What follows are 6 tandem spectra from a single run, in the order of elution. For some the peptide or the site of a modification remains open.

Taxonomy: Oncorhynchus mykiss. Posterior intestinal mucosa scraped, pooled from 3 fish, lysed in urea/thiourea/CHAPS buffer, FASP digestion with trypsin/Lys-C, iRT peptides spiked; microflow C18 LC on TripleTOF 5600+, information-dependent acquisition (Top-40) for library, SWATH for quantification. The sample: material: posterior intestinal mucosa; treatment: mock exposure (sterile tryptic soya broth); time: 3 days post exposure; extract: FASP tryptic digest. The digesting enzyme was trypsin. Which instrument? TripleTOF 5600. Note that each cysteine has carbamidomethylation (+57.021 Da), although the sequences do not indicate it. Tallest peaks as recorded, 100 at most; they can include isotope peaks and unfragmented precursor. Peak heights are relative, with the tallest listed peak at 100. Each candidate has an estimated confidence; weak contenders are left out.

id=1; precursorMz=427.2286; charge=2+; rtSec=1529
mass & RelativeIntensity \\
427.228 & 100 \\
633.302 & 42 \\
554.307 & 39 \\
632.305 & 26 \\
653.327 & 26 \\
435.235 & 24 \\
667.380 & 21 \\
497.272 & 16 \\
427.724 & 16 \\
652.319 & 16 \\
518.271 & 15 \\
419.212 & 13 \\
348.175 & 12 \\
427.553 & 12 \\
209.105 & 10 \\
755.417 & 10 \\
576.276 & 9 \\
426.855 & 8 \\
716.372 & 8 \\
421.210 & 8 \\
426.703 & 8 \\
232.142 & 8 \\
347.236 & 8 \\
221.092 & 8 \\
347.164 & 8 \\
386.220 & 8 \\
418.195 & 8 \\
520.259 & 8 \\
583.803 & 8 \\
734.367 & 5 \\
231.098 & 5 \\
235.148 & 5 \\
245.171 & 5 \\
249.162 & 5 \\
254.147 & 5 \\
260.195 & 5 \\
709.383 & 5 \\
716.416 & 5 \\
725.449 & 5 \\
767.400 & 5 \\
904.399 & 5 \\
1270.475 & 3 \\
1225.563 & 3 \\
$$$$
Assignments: none
ID: none found

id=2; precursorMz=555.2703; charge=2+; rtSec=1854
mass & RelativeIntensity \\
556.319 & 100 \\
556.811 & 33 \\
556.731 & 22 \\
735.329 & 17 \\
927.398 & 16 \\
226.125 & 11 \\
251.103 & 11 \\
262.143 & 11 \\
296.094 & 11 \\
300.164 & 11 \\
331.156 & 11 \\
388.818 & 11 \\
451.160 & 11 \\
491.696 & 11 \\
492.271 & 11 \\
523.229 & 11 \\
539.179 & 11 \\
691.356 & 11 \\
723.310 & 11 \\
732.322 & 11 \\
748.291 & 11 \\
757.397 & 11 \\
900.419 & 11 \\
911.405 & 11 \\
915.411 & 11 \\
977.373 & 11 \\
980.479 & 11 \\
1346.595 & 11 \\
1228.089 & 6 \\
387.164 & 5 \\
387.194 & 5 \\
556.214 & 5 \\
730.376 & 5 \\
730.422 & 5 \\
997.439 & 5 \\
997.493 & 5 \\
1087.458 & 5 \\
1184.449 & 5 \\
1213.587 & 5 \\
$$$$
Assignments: none
ID: unknown

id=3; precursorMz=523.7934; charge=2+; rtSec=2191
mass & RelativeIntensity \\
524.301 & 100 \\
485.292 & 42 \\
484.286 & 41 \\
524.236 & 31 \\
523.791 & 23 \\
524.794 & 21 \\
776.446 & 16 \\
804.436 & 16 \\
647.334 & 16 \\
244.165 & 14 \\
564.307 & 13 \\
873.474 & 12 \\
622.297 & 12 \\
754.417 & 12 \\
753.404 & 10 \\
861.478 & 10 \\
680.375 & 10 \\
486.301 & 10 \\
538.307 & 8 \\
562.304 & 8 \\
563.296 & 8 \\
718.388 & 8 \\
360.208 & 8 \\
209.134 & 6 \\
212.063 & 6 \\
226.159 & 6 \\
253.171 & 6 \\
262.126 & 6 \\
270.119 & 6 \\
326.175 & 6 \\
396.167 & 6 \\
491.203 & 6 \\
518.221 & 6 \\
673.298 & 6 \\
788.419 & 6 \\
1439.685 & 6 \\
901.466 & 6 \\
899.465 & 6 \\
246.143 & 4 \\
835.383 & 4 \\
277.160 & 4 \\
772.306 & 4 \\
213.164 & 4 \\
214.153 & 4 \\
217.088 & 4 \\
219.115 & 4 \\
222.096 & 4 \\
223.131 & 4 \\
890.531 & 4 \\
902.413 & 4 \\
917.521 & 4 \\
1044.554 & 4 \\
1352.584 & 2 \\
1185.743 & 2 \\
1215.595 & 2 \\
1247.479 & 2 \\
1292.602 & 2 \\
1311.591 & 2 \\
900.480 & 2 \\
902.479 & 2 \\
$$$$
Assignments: none
ID: no confident match

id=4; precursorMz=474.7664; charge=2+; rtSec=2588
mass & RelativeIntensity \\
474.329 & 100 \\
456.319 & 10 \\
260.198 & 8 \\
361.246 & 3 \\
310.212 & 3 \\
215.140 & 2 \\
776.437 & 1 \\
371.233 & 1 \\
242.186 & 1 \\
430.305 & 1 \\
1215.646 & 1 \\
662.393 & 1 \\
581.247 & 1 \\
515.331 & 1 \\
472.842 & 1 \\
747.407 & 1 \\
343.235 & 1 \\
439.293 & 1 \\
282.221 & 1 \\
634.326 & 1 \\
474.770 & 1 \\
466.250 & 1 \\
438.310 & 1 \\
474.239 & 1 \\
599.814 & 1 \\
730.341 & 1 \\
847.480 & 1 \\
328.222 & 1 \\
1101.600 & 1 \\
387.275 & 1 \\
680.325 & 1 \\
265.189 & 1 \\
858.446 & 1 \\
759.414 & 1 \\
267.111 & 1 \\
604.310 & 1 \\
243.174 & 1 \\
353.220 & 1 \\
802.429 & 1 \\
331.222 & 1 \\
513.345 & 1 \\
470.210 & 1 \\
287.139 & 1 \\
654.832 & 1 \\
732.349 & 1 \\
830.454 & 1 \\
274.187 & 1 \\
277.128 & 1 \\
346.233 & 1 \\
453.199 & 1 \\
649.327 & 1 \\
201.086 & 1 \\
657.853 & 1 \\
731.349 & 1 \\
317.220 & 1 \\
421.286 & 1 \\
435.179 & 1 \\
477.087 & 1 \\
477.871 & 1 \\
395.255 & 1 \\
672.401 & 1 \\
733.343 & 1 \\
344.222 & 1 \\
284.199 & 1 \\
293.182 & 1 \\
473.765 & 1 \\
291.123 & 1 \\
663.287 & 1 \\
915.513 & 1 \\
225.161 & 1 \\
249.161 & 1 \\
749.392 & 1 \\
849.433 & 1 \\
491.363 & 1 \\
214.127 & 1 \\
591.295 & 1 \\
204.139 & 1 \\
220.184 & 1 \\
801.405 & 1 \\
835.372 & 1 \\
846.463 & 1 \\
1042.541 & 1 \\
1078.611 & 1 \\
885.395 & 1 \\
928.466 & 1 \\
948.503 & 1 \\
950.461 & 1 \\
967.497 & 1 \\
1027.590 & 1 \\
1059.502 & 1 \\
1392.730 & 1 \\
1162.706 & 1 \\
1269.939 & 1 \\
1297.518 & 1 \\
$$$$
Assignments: 274.187 (y2 +VR); 387.275 (y3 +L); 515.331 (y4 +Q); 662.393 (y5 +F); 776.437 (y6 +N); 847.480 (y7 +A); 287.139 (b3 +TAN); 759.414 (y6-NH3); 830.454 (y7-NH3); 466.250 (precursor-NH3 2+); 474.770 (precursor 2+)
ID: TANFQLVR 0.90
PTMs: none | Chemical formula: C42H69N13O12 | Precursor mass error: -0.7 ppm

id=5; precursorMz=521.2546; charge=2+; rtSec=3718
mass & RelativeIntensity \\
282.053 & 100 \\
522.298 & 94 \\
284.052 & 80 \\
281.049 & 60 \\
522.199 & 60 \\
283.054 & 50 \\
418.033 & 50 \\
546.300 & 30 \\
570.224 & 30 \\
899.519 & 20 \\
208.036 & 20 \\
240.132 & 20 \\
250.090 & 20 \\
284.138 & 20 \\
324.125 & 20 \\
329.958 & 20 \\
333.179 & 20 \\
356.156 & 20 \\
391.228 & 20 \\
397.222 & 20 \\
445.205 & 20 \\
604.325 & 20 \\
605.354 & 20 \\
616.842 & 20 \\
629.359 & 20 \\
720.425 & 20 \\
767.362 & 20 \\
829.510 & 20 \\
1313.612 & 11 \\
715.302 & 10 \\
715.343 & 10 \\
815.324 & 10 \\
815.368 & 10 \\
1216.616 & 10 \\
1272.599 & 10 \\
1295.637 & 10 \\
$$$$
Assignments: none
ID: none found

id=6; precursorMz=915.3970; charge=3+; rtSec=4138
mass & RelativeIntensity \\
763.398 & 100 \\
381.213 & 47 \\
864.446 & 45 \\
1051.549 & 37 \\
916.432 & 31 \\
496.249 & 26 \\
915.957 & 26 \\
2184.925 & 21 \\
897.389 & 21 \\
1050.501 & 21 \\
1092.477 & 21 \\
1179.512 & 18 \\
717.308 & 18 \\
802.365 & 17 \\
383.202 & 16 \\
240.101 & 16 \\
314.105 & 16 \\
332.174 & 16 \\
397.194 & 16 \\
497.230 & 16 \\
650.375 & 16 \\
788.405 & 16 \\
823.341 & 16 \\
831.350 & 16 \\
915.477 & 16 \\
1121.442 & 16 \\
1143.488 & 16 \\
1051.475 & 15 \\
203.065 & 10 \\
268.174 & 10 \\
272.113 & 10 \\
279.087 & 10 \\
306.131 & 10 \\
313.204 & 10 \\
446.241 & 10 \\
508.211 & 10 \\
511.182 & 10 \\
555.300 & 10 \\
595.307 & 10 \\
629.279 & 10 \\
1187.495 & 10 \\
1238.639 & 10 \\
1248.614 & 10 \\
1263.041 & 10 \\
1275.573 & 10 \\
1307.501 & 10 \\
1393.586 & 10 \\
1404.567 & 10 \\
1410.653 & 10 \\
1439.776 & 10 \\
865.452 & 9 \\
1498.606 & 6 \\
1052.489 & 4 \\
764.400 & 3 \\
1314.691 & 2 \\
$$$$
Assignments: none
ID: unidentified